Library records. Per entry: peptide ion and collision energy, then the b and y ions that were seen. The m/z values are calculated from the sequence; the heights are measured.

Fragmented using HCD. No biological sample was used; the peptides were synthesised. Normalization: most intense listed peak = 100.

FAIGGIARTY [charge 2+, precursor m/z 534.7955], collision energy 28
182.081 1 y1
219.113 39 b2
283.129 2 y2
332.197 5 b3
340.690 1 y6 2+
369.201 1 y7 2+
389.218 2 b4
393.735 1 b8 2+
425.743 14 y8 2+
439.230 3 y3
444.259 1 b9 2+
446.240 2 b5
461.261 1 y9 2+
510.267 15 y4
559.324 1 b6
623.351 5 y5
630.361 1 b7
680.373 24 y6
737.394 100 y7
786.462 2 b8
850.478 43 y8
887.510 1 b9
921.515 9 y9

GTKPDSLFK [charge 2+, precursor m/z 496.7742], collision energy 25
147.113 10 y1
159.076 4 b2
287.171 4 b3
294.181 7 y2
353.692 1 y6 2+
384.224 1 b4
407.265 1 y3
417.740 32 y7 2+
468.263 3 y8 2+
494.297 10 y4
499.251 5 b5
586.283 1 b6
609.324 3 y5
699.367 6 b7
706.377 100 y6
834.472 8 y7
846.436 7 b8

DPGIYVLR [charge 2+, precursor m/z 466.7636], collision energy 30
175.119 19 y1
213.087 29 b2
270.108 45 b3
288.203 11 y2
387.271 16 y3
409.250 41 y7 2+
550.335 100 y4
663.419 17 y5
720.440 67 y6

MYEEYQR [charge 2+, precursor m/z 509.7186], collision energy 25
175.119 5 y1
295.111 27 b2
303.178 5 y2
362.667 1 y5 2+
424.154 7 b3
444.198 8 y6 2+
466.241 14 y3
553.196 2 b4
595.283 29 y4
716.260 1 b5
724.326 100 y5
844.318 1 b6
887.389 41 y6

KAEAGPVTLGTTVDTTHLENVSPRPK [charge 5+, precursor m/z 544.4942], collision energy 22
244.166 1 y2
277.650 23 b6 2+
292.679 2 y5 2+
327.184 7 b7 2+
329.182 2 b3
377.708 42 b8 2+
434.250 7 b9 2+
457.241 34 b5
460.253 3 y12 3+
462.761 9 b10 2+
463.756 2 y8 2+
497.319 13 y4
498.595 5 y13 3+
513.285 11 b11 2+
531.618 14 y14 3+
554.293 6 b6
565.300 28 y15 3+
584.352 8 y5
588.828 3 y10 2+
598.983 29 y16 3+
617.990 100 y17 3+
639.352 4 y11 2+
653.362 43 b7
655.685 23 y18 3+
689.367 16 y19 3+
689.875 4 y12 2+
722.390 3 y20 3+
747.389 36 y13 2+
754.409 46 b8
796.923 17 y14 2+
797.427 15 y23 3+
847.447 17 y15 2+
867.493 3 b9
897.971 2 y16 2+
926.482 13 y17 2+

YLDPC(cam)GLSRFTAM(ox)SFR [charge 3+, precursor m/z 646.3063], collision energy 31
175.119 8 y1
277.155 16 b2
322.187 1 y2
392.182 13 b3
409.219 1 y3
559.774 3 y9 2+
616.316 2 y10 2+
627.292 1 y5
644.827 14 y11 2+
724.842 11 y12 2+
764.850 5 b13 2+
773.369 100 y13 2+
830.882 30 y14 2+
887.424 5 y15 2+

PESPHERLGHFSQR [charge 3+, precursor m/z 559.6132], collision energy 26
175.119 5 y1
227.103 24 b2
314.135 16 b3
500.775 6 y8 2+
565.297 7 y9 2+
570.781 7 b10 2+
633.826 5 y10 2+
682.353 55 y11 2+
725.869 100 y12 2+
790.390 38 y13 2+